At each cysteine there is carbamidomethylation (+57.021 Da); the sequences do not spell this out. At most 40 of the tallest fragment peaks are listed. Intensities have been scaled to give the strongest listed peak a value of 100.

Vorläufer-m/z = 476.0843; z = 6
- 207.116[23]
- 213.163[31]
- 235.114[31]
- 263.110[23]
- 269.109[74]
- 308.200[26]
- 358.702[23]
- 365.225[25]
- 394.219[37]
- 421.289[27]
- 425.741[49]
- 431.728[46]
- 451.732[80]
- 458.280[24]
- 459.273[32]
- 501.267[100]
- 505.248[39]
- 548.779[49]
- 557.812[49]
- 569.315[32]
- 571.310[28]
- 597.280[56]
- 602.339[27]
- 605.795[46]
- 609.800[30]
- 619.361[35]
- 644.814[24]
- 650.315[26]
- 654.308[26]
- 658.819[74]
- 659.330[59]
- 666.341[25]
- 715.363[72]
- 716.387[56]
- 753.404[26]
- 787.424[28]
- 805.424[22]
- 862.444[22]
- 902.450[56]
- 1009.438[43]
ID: MHEQQFAHPPLLVLNSFGPHGMHVK
Match probability: 90%
Modified residues: none
Molecular formula: C130H195N37O32S2
Theoretical neutral mass: 2850.4210 Da
Cleavages seen: 11 of 24
Source protein: Suppressor of SWI4 1 homolog (PPAN, Q9NQ55)
Position in protein: 130-154
Order taken from the database: M1-H2, E3-H8, P9-L11, V13-L14, P19-H20, G21-V24
Fragment ions:
- 207.116[23] ?
- 213.163[31] ?
- 235.114[31] ?
- 263.110[23] ?
- 269.109[74] b2
- 308.200[26] int(PPL)
- 358.702[23] ?
- 365.225[25] ?
- 394.219[37] ?
- 421.289[27] ?
- 425.741[49] ?
- 431.728[46] y8 2+
- 451.732[80] ?
- 458.280[24] ?
- 459.273[32] ?
- 501.267[100] ?
- 505.248[39] y9 2+
- 548.779[49] y10 2+
- 557.812[49] ?
- 569.315[32] ?
- 571.310[28] y5
- 597.280[56] y11-NH3 2+
- 602.339[27] ?
- 605.795[46] y11 2+
- 609.800[30] ?
- 619.361[35] ?
- 644.814[24] ?
- 650.315[26] b11-NH3 2+
- 654.308[26] ?
- 658.819[74] b11 2+
- 659.330[59] ?
- 666.341[25] ?
- 715.363[72] b12 2+
- 716.387[56] ?
- 753.404[26] ?
- 787.424[28] ?
- 805.424[22] y7
- 862.444[22] y8
- 902.450[56] b24 3+
- 1009.438[43] b8

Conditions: The origin of the sample is Homo sapiens. The sample: strain: HK-2; material: cells. Enzymatic digestion was performed using trypsin. Fragmentation: HCD; instrument: Q Exactive.